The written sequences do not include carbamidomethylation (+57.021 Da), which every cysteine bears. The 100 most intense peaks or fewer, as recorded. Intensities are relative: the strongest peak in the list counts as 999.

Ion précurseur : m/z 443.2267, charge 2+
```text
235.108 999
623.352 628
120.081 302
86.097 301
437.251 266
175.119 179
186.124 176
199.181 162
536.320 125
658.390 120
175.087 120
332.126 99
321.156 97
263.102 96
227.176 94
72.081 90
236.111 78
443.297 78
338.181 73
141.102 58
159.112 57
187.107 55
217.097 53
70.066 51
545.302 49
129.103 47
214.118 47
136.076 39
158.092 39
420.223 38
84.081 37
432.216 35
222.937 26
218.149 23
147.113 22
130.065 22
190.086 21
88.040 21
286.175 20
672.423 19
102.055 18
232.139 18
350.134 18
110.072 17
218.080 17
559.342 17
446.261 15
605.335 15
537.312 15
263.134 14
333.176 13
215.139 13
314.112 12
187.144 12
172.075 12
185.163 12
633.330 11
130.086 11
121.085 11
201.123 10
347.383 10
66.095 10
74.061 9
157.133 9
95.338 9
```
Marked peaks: y1+ +R at 175.119; y2+ +Y at 338.181; y3+ +V at 437.251; y4+ +V at 536.320; y5+ +S at 623.352; b2+ +DF at 263.102; b3+ +S at 350.134; y1-NH3+ at 158.092; y2-NH3+ at 321.156; y3-NH3+ at 420.223; y5-H2O+ at 605.335; b3-H2O+ at 332.126; a1+ at 88.040; a2+ at 235.108; internal SV-CO at 159.112; internal SV at 187.107; internal SVV at 286.175; imm(V) at 72.081; imm(F) at 120.081; imm(Y) at 136.076; imm(F) isotope at 121.085; a2+ isotope at 236.111
Interpretation: DFSVVYR
Chance of being right: 99%
Mods: none; Elemental formula: C41H60N10O12; Mass error: -0.4 ppm; Explained intensity: 64%; Protein match: 3-hydroxyisobutyrate dehydrogenase (BJF96_g8398, A0A2J8FI88); Location: 323-329; Observed mass: 884.439 Da

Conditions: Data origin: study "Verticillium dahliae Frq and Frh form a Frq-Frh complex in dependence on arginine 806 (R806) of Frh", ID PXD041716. The sample was sourced from Verticillium dahliae JR2. Conditions of this sample: strain: JR2; material: mycelium; medium: simulated xylem medium; time: 2 days; extract: GFP pull-down eluate. The peptides come from proteins digested with trypsin. Data were collected on Q Exactive HF. The software merged each recognised isotope cluster into one peak at charge 1.